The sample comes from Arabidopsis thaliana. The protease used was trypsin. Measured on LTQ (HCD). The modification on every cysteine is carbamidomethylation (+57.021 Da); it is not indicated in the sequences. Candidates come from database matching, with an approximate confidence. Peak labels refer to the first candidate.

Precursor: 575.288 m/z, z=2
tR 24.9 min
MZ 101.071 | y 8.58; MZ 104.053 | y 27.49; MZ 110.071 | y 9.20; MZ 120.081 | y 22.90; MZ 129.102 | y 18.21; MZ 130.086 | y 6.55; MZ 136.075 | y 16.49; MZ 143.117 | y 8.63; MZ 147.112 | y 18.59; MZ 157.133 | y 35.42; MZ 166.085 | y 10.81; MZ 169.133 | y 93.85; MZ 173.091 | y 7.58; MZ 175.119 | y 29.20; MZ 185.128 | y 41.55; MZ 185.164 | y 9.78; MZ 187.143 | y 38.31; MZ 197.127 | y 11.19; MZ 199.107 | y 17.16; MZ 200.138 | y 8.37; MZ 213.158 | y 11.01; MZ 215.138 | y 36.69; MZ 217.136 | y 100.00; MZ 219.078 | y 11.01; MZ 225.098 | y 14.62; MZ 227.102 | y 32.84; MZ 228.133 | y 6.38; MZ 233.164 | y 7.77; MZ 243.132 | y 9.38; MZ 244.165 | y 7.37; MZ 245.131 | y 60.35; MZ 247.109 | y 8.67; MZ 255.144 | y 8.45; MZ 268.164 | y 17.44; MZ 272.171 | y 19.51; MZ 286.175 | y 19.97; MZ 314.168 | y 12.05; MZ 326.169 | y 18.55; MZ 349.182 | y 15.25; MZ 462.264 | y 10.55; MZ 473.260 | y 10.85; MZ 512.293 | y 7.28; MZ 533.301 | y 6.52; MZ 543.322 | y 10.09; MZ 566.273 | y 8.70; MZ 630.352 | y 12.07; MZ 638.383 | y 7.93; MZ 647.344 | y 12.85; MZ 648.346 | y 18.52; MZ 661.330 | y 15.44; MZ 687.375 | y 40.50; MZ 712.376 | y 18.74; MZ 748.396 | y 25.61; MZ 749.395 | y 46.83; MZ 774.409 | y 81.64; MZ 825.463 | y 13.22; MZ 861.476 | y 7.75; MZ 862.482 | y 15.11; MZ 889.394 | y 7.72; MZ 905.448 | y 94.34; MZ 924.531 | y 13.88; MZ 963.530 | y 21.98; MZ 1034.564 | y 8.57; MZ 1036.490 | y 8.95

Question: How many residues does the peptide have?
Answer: 11 amino acid residues.

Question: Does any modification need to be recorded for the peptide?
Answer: The answer is no.

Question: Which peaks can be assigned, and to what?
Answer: 175.119: y1, 272.171: y2, 543.322: y5, 630.352: y6, 687.375: y7, 774.409: y8, 905.448: y9, 1036.490: y10, 245.131: b2, 255.144: y2-NH3, 217.136: a2, 104.053: M immonium

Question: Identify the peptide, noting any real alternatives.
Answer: LMMSGSSALPR
Probability correct: 0.90

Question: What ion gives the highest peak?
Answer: The annotation at m/z 217.136 is a2, which stands for the first 2 residues (LM), charge 1+, minus CO.

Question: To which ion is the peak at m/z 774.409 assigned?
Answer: At m/z 774.409 the ion is y8, which denotes the last 8 residues (SGSSALPR), charge 1+.

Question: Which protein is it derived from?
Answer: Malonate--CoA ligase (AAE13, Q8H151), residues 371 to 381; the same sequence is also encoded elsewhere (other genes: 2).